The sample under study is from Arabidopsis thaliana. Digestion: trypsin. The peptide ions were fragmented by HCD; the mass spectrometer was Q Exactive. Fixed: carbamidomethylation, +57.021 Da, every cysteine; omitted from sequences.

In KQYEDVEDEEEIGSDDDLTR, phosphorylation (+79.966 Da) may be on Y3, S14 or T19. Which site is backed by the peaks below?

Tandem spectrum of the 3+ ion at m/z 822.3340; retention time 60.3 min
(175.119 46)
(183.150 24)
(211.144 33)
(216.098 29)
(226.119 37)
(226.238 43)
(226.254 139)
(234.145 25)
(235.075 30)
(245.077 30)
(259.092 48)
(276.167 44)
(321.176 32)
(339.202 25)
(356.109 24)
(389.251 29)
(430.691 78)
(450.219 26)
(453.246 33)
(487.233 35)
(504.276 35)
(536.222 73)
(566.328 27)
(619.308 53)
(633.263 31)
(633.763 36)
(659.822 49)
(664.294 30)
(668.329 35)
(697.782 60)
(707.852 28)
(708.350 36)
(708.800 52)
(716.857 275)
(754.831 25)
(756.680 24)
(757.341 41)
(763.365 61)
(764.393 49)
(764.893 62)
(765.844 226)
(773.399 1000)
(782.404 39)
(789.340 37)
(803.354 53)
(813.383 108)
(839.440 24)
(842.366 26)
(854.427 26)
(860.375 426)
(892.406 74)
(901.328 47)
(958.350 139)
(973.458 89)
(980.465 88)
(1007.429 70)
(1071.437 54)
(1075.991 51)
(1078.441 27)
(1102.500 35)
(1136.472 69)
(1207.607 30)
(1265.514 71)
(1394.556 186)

Placement on S14 fits y2+ at 276.167, y4+ at 504.276 and y5+ at 619.308; placement on T19 does not. Modification at S14 explains b7+ at 892.406, y8+ at 958.350 and b11+ at 1394.556; modification at Y3 does not. KQYEDVEDEEEIGS[+79.9663]DDDLTR, with S14 as the site.

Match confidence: 99%
Labelled peaks:
175.119: y1+
276.167: y2+
389.251: y3+
430.691: y8-H3PO4++
487.233: y9-H3PO4++
504.276: y4+
536.222: y9++
619.308: y5+
633.263: b10++
633.763: b10++ 13C
664.294: b5+
697.782: b11++
763.365: b6+
803.354: y7-H3PO4+
860.375: y8-H3PO4+
892.406: b7+
901.328: y7+
958.350: y8+
973.458: y9-H3PO4+
1007.429: b8+
1071.437: y9+
1102.500: y10-H3PO4+
1136.472: b9+
1265.514: b10+
1394.556: b11+